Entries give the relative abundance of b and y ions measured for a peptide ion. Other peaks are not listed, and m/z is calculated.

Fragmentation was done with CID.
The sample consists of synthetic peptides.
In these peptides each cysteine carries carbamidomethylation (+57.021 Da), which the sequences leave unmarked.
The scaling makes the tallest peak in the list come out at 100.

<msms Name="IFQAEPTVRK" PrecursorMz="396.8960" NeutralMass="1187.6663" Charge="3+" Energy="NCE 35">
<x>464.764 538.298 261.160 300.695 600.383 389.218 365.216 460.255 503.330 521.788 589.298 147.113</x>
<intensity>100 46 22 20 7 4 2 2 2 2 2 1</intensity>
<ann>"y8^2" "y9^2" "b2" "y5^2" "y5" "b3" "y6^2" "b4" "y4" "b9^2" "b5" "y1"</ann>
</msms>

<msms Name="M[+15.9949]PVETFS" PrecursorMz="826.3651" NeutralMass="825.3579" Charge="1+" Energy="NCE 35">
<x>721.323 574.254 473.206 344.164 483.209 582.277 679.330 245.095 354.166 253.118</x>
<intensity>100 77 48 24 12 7 7 5 5 2</intensity>
<ann>"b6" "b5" "b4" "b3" "y4" "y5" "y6" "b2" "y3" "y2"</ann>
</msms>

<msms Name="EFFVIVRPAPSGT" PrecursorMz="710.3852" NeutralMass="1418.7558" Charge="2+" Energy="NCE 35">
<x>891.509 529.262 685.363 784.431 897.515 1059.599 636.339 361.172 735.408 650.856 523.255 530.303 996.584 622.345 424.187 572.330 1143.652 277.118 343.185 578.829 645.864 432.209 498.795 988.561</x>
<intensity>100 81 64 57 52 35 31 30 27 22 19 18 18 12 11 7 7 5 5 4 3 2 1 1</intensity>
<ann>"b7" "y6" "y7" "y8" "y9" "b9" "b5" "y4" "b6" "b12^2" "b4" "b9^2" "y10" "b11^2" "b3" "y11^2" "y11" "b2" "y7^2" "b10^2" "y12^2" "y5" "y10^2" "b8"</ann>
</msms>

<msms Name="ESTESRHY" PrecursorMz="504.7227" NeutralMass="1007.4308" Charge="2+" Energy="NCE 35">
<x>414.186 562.273 440.201 396.685 691.316 792.363 827.364 182.081 690.305 319.140 281.640 475.241 217.082 346.162 447.172 879.396 318.130 534.204</x>
<intensity>100 54 48 32 30 24 24 21 18 12 10 7 5 5 3 2 1 1</intensity>
<ann>"b7^2" "y4" "y7^2" "y6^2" "y5" "y6" "b7" "y1" "b6" "y2" "y4^2" "y3" "b2" "y5^2" "b4" "y7" "b3" "b5"</ann>
</msms>

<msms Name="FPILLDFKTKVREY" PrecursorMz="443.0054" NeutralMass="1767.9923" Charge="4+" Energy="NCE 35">
<x>358.213 541.315 508.964 535.803 699.408 593.317 706.401 649.859 471.297 245.128 398.222 433.575 584.381 395.880 401.909 462.269 486.966 762.943</x>
<intensity>100 72 26 17 13 12 12 9 6 3 3 3 2 1 1 1 1 1</intensity>
<ann>"b3" "y13^3" "y12^3" "y8^2" "b6" "y9^2" "y11^2" "y10^2" "b4" "b2" "y6^2" "y10^3" "b5" "y9^3" "b10^3" "y7^2" "b12^3" "y12^2"</ann>
</msms>

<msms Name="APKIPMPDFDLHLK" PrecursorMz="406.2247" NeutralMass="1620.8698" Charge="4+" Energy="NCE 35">
<x>492.761 328.843 319.688 254.168 517.618 255.674 638.369 507.329 485.267 444.235 556.776 386.721 397.256 410.276 558.281 772.435 510.340</x>
<intensity>100 42 24 16 11 9 9 8 4 3 3 2 2 2 2 2 1</intensity>
<ann>"y8^2" "y8^3" "b6^2" "b5^2" "y13^3" "y4^2" "b6" "b5" "y12^3" "y7^2" "b10^2" "y6^2" "y3" "b4" "y9^2" "y6" "y4"</ann>
</msms>

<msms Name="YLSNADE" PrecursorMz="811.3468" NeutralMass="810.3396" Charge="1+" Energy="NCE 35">
<x>664.294 549.267 535.199 478.230 648.284 448.167 277.155 334.124 263.087 364.187</x>
<intensity>100 62 42 11 9 6 4 4 2 2</intensity>
<ann>"b6" "b5" "y5" "b4" "y6" "y4" "b2" "y3" "y2" "b3"</ann>
</msms>

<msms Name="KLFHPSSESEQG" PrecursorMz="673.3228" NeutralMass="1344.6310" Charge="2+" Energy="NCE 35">
<x>636.247 526.314 820.332 1142.548 571.777 926.473 957.391 1013.505 389.255 609.275 710.398 1217.543 549.215 623.366 797.430 1104.459 204.098 420.173 463.740 723.279 507.256</x>
<intensity>100 61 58 25 16 12 9 7 5 5 4 4 3 3 3 3 2 2 2 2 1</intensity>
<ann>"y6" "b4" "y8" "b10" "b10^2" "b8" "y9" "b9" "b3" "y11^2" "b6" "y11" "y5" "b5" "b7" "y10" "y2" "y4" "b8^2" "y7" "b9^2"</ann>
</msms>

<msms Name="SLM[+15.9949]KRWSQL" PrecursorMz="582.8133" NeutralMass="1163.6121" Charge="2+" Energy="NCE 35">
<x>482.755 517.266 689.373 817.468 533.272 632.355 818.434 905.466 201.123 539.297 964.503</x>
<intensity>100 75 38 38 25 25 25 25 12 12 12</intensity>
<ann>"y7^2" "b8^2" "y5" "y6" "y4" "b5" "b6" "b7" "b2" "y8^2" "y7"</ann>
</msms>

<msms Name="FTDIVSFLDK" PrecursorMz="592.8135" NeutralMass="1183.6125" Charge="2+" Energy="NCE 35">
<x>936.504 708.393 609.324 576.303 477.234 364.150 821.477 249.123 522.292 262.140 923.487 375.224 1037.551 1038.514 663.335 810.403 519.279</x>
<intensity>100 93 83 35 29 27 23 21 18 13 11 9 9 8 7 4 2</intensity>
<ann>"y8" "y6" "y5" "b5" "b4" "b3" "y7" "b2" "y4" "y2" "b8" "y3" "y9" "b9" "b6" "b7" "y9^2"</ann>
</msms>

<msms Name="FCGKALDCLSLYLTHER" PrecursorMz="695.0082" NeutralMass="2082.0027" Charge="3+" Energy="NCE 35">
<x>677.344 888.459 655.352 818.416 646.327 542.268 633.305 795.901 441.220 760.382 859.948 1018.532 564.260 792.371 931.500 968.474 890.431 509.769 566.311 576.762 771.378 954.953 409.711 821.902 714.836 328.180 466.253 476.704 533.246 308.106 493.223 952.402 1065.486 1152.518 304.162 365.128 703.840 1265.602 221.114 396.689 1131.616 1428.665 271.638 282.634 339.176</x>
<intensity>100 64 61 61 59 52 38 38 25 25 23 23 21 21 21 21 18 16 16 16 14 14 12 12 11 9 9 9 9 7 7 7 7 7 5 5 5 5 4 4 4 4 2 2 2</intensity>
<ann>"b6" "y15^2" "y5" "y6" "y10^2" "y4" "b11^2" "y13^2" "y3" "y12^2" "y14^2" "y8" "b5" "b7" "y7" "y16^2" "b15^2" "y8^2" "y9^2" "b10^2" "b13^2" "b16^2" "y6^2" "b14^2" "b12^2" "y5^2" "y7^2" "b8^2" "b9^2" "b2" "b4" "b8" "b9" "b10" "y2" "b3" "y11^2" "b11" "y3^2" "b7^2" "y9" "b12" "y4^2" "b5^2" "b6^2"</ann>
</msms>

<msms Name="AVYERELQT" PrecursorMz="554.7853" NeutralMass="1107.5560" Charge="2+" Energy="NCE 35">
<x>495.256 861.446 469.733 938.458 989.505 248.124 463.219 490.251 646.352 748.362 171.113 431.227 775.394 619.320 334.176 361.208 519.267</x>
<intensity>100 24 21 11 8 7 4 4 4 4 3 3 3 2 1 1 1</intensity>
<ann>"b8^2" "b7" "y7^2" "y7" "b8" "y2" "b4" "y4" "y5" "b6" "b2" "b7^2" "y6" "b5" "b3" "y3" "y8^2"</ann>
</msms>